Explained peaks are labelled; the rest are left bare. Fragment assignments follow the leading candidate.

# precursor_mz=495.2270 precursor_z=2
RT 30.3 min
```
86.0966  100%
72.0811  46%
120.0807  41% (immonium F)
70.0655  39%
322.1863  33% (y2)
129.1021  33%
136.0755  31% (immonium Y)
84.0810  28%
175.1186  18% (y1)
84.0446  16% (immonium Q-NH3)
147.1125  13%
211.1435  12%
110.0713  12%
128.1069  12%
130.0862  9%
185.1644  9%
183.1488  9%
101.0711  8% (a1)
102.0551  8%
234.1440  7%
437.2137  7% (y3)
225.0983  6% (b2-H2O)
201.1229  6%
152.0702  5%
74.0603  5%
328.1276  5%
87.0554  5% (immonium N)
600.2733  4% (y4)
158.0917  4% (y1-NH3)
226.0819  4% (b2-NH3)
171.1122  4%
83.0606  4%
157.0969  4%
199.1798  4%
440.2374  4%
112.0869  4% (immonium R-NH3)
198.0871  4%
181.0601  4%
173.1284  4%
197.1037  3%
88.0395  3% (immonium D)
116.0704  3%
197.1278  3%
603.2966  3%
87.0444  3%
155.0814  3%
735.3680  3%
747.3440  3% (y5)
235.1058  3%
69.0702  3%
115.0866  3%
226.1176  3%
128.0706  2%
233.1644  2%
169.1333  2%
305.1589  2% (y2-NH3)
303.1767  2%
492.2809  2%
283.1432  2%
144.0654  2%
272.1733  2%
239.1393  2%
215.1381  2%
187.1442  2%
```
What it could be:
1) QNFYDFR, almost certain
Modifications: none | Calculated mass: 988.4403 Da | Mass error: -0.8 ppm | Bonds covered: 5 of 6 | Protein: Regulatory protein ADR1 (ADR1, P07248) | Protein positions: 897-903

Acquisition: Taxon: Saccharomyces cerevisiae. Peptides analysed by nano-LC-MS/MS with HCD on an Orbitrap (Q Exactive). Recorded for this sample: material: purified Dot1p protein (gel band). Enzymatic digestion was performed using trypsin. Measured on Q Exactive HF.